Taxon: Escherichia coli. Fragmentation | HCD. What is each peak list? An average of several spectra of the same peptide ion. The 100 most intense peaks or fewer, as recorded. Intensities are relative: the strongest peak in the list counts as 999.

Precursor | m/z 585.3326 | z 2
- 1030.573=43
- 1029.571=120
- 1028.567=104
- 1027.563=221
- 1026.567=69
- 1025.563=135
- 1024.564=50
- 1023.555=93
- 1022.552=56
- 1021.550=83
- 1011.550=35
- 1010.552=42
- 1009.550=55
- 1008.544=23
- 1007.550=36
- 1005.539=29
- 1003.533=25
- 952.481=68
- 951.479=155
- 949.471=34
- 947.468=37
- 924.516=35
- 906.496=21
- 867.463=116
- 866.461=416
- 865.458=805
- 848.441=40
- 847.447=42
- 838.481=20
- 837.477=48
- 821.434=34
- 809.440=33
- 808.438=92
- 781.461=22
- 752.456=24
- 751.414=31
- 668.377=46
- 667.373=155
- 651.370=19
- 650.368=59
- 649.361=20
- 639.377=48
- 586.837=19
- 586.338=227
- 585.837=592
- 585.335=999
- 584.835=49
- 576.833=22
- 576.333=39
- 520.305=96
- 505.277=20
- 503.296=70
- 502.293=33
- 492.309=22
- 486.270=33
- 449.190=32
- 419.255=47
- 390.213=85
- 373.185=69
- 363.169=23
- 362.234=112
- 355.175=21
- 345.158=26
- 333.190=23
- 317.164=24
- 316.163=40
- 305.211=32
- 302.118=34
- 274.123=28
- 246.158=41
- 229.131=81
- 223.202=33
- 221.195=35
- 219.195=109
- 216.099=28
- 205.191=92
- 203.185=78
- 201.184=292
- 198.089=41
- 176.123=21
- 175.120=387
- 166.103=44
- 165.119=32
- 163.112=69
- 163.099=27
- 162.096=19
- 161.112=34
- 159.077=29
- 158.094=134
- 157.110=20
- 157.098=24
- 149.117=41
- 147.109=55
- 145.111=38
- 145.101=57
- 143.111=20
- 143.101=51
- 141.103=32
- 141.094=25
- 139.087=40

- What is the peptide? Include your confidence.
  1. [iTRAQ8plex]-GGTFLGSAR (confidence 99%)

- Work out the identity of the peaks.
  * 157.110 = y1-H2O
* 158.094 = y1-NH3
* 175.120 = y1
* 176.123 = y1 iso1
* 198.089 = int(GSA-H2O)
* 216.099 = int(GSA)
* 229.131 = y2-NH3
* 246.158 = y2
* 305.211 = cleaved tag
* 316.163 = y3-NH3
* 333.190 = y3
* 362.234 = b1
* 373.185 = y4-NH3
* 390.213 = y4
* 419.255 = b2
* 486.270 = y5-NH3
* 492.309 = a3
* 502.293 = b3-H2O
* 503.296 = y5
* 520.305 = b3
* 576.333 = parent-H2O²⁺
* 576.833 = parent-H2O²⁺ iso1
* 585.335 = parent²⁺
* 585.837 = parent²⁺ iso1
* 586.338 = parent²⁺ iso2
* 586.837 = parent²⁺ iso3
* 639.377 = a4
* 649.361 = b4-H2O
* 650.368 = y6
* 651.370 = y6 iso1
* 667.373 = b4
* 668.377 = b4 iso1
* 751.414 = y7
* 808.438 = y8
* 809.440 = y8 iso1
* 837.477 = b6
* 838.481 = b6 iso1
* 906.496 = b7-H2O
* 924.516 = b7

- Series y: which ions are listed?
  y1, y2, y3, y4, y5, y6, y7 and y8.

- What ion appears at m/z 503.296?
  m/z 503.296 corresponds to y5, i.e. the last 5 residues (LGSAR), charge 1+.

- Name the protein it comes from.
  ATP-dependent 6-phosphofructokinase isozyme 1 (pfkA, P0A796), residues 65 to 73.

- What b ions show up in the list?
  b1, b2, b3, b4, b6 and b7.